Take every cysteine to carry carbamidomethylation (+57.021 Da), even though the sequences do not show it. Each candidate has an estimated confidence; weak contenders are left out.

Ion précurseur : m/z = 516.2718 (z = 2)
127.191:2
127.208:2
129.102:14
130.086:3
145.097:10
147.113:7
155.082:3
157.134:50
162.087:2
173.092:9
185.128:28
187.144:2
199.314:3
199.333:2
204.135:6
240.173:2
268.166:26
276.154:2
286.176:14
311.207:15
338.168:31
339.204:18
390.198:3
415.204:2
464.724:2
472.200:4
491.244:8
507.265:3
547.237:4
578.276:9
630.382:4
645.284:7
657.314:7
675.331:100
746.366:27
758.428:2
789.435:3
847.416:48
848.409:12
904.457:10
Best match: ALTAPSTGEGK 0.99
Chemical formula: C43H74N12O17; Calculated mass: 1030.5295 Da; Error: -0.4 ppm; Backbone bonds with an ion: 8 of 10; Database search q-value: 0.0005
Fragment assignments:
127.191:2 n/a
127.208:2 n/a
129.102:14 y1-H2O
130.086:3 y1-NH3
145.097:10 int(TA-CO)
147.113:7 y1
155.082:3 int(TA-H2O)
157.134:50 a2
162.087:2 n/a
173.092:9 int(TA)
185.128:28 b2
187.144:2 n/a
199.314:3 n/a
199.333:2 n/a
204.135:6 y2
240.173:2 n/a
268.166:26 b3-H2O
276.154:2 n/a
286.176:14 b3
311.207:15 n/a
338.168:31 y7 2+
339.204:18 b4-H2O
390.198:3 y4
415.204:2 y9-H2O 2+
464.724:2 n/a
472.200:4 int(PSTGE)
491.244:8 y5
507.265:3 p-H2O 2+
547.237:4 n/a
578.276:9 y6
630.382:4 n/a
645.284:7 n/a
657.314:7 y7-H2O
675.331:100 y7
746.366:27 y8
758.428:2 n/a
789.435:3 n/a
847.416:48 y9
848.409:12 n/a
904.457:10 n/a

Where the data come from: Enzyme used for proteolysis: trypsin. Fragmentation method: HCD.